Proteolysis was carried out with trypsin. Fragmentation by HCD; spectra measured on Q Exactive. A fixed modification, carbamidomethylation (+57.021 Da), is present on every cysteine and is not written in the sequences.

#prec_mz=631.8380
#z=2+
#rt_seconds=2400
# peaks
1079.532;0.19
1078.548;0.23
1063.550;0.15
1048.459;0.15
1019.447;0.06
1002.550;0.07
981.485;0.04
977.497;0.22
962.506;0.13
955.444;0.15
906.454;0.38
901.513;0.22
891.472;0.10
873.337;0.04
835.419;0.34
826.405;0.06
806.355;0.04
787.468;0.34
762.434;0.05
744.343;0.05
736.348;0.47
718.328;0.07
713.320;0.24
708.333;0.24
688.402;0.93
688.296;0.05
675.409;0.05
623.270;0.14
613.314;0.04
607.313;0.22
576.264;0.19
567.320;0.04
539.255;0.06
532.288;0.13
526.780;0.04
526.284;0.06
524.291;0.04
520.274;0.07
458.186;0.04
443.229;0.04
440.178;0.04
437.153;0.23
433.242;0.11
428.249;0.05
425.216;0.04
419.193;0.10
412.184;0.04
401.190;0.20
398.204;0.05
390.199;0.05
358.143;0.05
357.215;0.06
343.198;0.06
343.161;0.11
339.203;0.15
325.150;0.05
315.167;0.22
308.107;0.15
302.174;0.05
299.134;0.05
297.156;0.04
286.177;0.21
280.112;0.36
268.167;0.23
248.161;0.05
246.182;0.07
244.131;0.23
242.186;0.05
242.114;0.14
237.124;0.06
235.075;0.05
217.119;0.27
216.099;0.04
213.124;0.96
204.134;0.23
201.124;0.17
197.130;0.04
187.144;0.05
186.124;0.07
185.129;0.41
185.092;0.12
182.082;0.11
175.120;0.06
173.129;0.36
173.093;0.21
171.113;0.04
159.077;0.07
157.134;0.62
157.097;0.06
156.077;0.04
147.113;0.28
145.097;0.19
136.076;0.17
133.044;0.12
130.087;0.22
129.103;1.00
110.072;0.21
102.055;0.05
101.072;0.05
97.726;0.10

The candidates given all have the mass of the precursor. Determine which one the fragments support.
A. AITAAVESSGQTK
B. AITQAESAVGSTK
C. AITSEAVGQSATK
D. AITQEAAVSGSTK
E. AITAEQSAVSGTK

AITAAVESSGQTK (A). Matched b and y ions: 14 for A, 7 for B, 6 for C, 7 for D and 8 for E.

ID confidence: 99%
Fragment annotation: {"Imm-Q": 101.072, "Imm-E": 102.055, "y1-H2O": 129.103, "y1-NH3": 130.087, "y1": 147.113, "a2": 157.134, "b2": 185.129, "internal TAA": 244.131, "y2": 248.161, "b3-H2O": 268.167, "b3": 286.177, "b4-H2O": 339.203, "internal TAAV": 343.198, "b4": 357.215, "b5": 428.249, "y4": 433.242, "y5": 520.274, "y6": 607.313, "y7": 736.348, "y8": 835.419, "y9": 906.454, "y10": 977.497, "y11": 1078.548}